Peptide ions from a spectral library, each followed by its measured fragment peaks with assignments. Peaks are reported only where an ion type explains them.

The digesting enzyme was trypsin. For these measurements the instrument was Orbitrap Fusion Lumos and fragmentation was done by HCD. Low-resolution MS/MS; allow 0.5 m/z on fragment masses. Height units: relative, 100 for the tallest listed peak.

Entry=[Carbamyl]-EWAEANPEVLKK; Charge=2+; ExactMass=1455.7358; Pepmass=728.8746
159.12: 77.17 (immonium W)
173.02: 23.89 (b1)
275.18: 13.97 (y2)
341.20: 13.08 (b2-H2O)
359.16: 54.67 (b2)
388.31: 25.31 (y3)
412.27: 11.40 (b3-H2O)
430.15: 48.93 (b3)
431.11: 12.29 (b3 isotope)
487.40: 12.39 (y4)
514.35: 11.42 (y9++)
549.84: 14.72 (y10++)
559.33: 23.97 (b4)
643.06: 31.73 (y11++)
713.51: 67.84 (y6)
714.43: 20.44 (y6 isotope)
827.52: 49.95 (y7)
828.53: 17.12 (y7 isotope)
898.59: 69.44 (y8)
899.54: 21.97 (y8 isotope)
1010.57: 14.77 (y9-NH3)
1027.67: 100.00 (y9)
1028.64: 35.97 (y9 isotope)
1098.68: 72.00 (y10)
1099.66: 41.76 (y10 isotope)
Match probability: 0.85

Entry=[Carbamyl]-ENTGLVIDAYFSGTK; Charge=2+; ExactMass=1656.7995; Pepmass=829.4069
173.06: 16.86 (b1)
287.10: 13.59 (b2)
305.21: 6.90 (y3)
370.14: 18.31 (b3-H2O)
388.12: 15.30 (b3)
392.32: 14.44 (y4)
427.16: 81.10 (b4-H2O)
445.16: 54.83 (b4)
446.05: 8.98 (b4 isotope)
539.24: 27.73 (y5)
558.30: 35.30 (b5)
559.28: 6.68 (b5 isotope)
640.35: 6.45 (b6-NH3)
657.36: 7.84 (b6)
702.38: 19.90 (y6)
703.28: 6.38 (y6 isotope)
773.47: 28.17 (y7)
774.35: 13.56 (y7 isotope)
888.43: 57.08 (y8)
889.36: 14.56 (y8 isotope)
983.52: 6.44 (y9-H2O)
1001.53: 100.00 (y9)
1002.55: 48.56 (y9 isotope)
1100.59: 86.04 (y10)
1101.55: 39.01 (y10 isotope)
1213.60: 18.44 (y11)
1214.65: 14.67 (y11 isotope)
1270.71: 34.55 (y12)
1271.73: 25.10 (y12 isotope)
1371.79: 7.80 (y13)
1372.91: 6.20 (y13 isotope)
Match probability: 0.90

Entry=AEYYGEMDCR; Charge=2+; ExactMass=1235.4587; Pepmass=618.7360
173.08: 28.51 (a2)
175.05: 10.66 (y1)
201.14: 33.21 (b2)
261.11: 7.07 (y2-NH3)
278.14: 39.03 (y2)
327.21: 7.95 (y5++)
364.17: 13.37 (b3)
365.12: 4.25 (b3 isotope)
375.21: 6.67 (y3-H2O)
376.20: 8.16 (y3-NH3)
393.18: 7.08 (y3)
524.28: 14.64 (y4)
653.27: 11.91 (y5)
654.30: 4.92 (y5 isotope)
693.27: 5.15 (y6-NH3)
710.33: 100.00 (y6)
711.28: 31.55 (y6 isotope)
873.36: 85.05 (y7)
874.39: 34.99 (y7 isotope)
1036.46: 54.45 (y8)
1037.47: 25.72 (y8 isotope)
Match probability: 0.99